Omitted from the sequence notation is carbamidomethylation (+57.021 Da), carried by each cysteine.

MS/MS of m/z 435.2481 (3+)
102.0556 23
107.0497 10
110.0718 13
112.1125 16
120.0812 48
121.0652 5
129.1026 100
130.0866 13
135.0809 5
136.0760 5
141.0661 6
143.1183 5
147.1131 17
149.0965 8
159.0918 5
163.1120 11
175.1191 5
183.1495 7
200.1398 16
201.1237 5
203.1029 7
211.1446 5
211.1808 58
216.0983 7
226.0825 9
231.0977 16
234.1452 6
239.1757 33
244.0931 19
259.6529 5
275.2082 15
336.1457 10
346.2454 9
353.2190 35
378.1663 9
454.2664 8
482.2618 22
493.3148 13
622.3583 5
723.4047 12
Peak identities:
* 102.0556 = immonium E
* 112.1125 = a1
* 120.0812 = immonium F
* 129.1026 = y1-H2O
* 130.0866 = y1-NH3
* 147.1131 = y1
* 200.1398 = int. AK
* 201.1237 = int. VT
* 203.1029 = int. TE-CO
* 211.1808 = a2
* 216.0983 = int. NE-CO
* 226.0825 = int. NE-H2O
* 231.0977 = int. TE
* 239.1757 = b2
* 244.0931 = int. NE
* 275.2082 = y2
* 346.2454 = y3
* 353.2190 = b3
* 378.1663 = int. TEF
* 454.2664 = a4
* 482.2618 = b4
* 493.3148 = y4
* 622.3583 = y5
* 723.4047 = y6
Leading candidate: (+26)-LVNEVTEFAKK (0.90)
Precursor error: +3.2 ppm | Backbone bonds with an ion: 9 of 10 | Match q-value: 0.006 | Taxon: Equus caballus

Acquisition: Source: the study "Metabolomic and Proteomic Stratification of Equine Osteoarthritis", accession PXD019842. Source species: Equus caballus. Enzymatic digestion was performed using trypsin. Mass spectrometer: Q Exactive.